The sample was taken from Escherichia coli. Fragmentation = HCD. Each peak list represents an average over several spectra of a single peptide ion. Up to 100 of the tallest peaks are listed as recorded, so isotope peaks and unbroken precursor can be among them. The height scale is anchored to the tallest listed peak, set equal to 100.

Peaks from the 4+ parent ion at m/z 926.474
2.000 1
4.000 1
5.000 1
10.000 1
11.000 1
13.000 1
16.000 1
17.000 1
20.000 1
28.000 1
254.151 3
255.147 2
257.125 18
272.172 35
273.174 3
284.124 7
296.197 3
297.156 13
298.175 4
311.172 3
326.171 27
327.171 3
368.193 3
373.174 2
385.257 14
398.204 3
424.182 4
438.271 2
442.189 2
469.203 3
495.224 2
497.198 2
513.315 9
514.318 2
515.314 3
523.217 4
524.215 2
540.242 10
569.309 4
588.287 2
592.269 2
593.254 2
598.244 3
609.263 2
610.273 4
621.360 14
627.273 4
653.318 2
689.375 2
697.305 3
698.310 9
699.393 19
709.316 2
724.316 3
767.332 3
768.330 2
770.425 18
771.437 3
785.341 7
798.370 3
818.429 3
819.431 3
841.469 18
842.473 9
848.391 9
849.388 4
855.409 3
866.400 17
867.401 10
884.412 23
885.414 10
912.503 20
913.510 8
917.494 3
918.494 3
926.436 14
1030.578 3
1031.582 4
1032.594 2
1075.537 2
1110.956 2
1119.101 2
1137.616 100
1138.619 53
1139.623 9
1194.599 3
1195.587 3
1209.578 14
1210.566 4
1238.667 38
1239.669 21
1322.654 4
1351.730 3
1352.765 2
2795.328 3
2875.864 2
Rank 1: AANPDASASVPVELVTASASGLDNNITPQAAAWQIPR
Assignment confidence: secure
Modifications: none | Elemental formula: C160H256N46O55 | Calculated mass: 3701.8649 Da | Bonds covered: 19 of 36
Fragment ions:
* 272.172 = y2
* 385.257 = y3
* 513.315 = y4
* 699.393 = y5
* 770.425 = y6
* 841.469 = y7
* 912.503 = y8
* 1137.616 = y10
* 569.309 = y10²⁺
* 1238.667 = y11
* 1351.730 = y12
* 257.125 = b3
* 469.203 = b5
* 540.242 = b6
* 627.273 = b7
* 698.310 = b8
* 785.341 = b9
* 884.412 = b10
* 1209.578 = b13
* 1322.654 = b14
* 255.147 = y2-NH3
* 523.217 = b6-NH3
* 609.263 = b7-H2O
* 767.332 = b9-H2O
* 866.400 = b10-H2O
* 284.124 = PDA internal
* 296.197 = VPV internal
* 297.156 = PQA internal
* 326.171 = PVE internal
* 327.171 = TPQ internal
* 368.193 = PQAA internal
* 373.174 = SGLD internal
* 398.204 = TPQA internal
* 442.189 = PDASA internal
* 273.174 = y2 isotope
* 514.318 = y4 isotope
* 524.215 = b6-NH3 isotope
* 768.330 = b9-H2O isotope
* 771.437 = y6 isotope
* 842.473 = y7 isotope
* 867.401 = b10-H2O isotope
* 885.414 = b10 isotope
* 913.510 = y8 isotope
* 1138.619 = y10 isotope
* 1139.623 = y10 2nd isotope
* 1210.566 = b13 isotope
* 1239.669 = y11 isotope